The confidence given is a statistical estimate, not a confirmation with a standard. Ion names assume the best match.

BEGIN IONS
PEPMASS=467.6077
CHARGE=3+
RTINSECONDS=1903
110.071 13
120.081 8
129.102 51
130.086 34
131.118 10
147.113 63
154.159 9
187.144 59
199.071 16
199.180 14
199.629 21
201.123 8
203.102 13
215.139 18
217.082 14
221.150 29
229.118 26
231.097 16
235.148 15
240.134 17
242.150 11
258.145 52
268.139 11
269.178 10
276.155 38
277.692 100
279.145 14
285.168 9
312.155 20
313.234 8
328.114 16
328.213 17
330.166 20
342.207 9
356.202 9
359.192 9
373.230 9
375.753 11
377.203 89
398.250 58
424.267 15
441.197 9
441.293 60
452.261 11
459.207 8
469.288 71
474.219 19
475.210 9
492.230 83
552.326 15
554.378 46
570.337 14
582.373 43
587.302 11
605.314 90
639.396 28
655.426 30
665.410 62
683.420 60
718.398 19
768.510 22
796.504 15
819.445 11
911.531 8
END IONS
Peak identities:
147.11,y1 +K
276.16,y2 +E
377.20,y3 +T
492.23,y4 +D
605.31,y5 +L
718.40,y6 +I
819.45,y7 +T
242.15,b2 +LQ
398.25,b3 +R
199.63,b3^2
469.29,b4 +A
235.15,b4^2
582.37,b5 +I
683.42,b6 +T
796.50,b7 +I
129.10,y1-H2O
130.09,y1-NH3
258.15,y2-H2O
359.19,y3-H2O
474.22,y4-H2O
587.30,y5-H2O
452.26,b4-NH3
665.41,b6-H2O
441.29,a4
554.38,a5
655.43,a6
768.51,a7
187.14,int(IT-CO)
199.07,int(DT-H2O)
201.12,int(LD-CO)
203.10,int(TE-CO)
215.14,int(IT)
217.08,int(DT)
229.12,int(LD)
231.10,int(TE)
285.17,int(QR)
312.16,int(LDT-H2O)
330.17,int(LDT)
356.20,int(QRA)
459.21,int(LDTE)
Leading candidate: LQRAITILDTEK
Conf.: 99%
Mods: none | Chemical formula: C61H109N17O20 | Calculated monoisotopic mass: 1399.8035 Da | Matched intensity: 77% | Observed mass: 1399.801 Da | Order taken from the database: L1-Q2

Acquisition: Conditions of this sample: run type: standard. Fragmentation technique: HCD. No biological sample was used; the peptides were synthesised.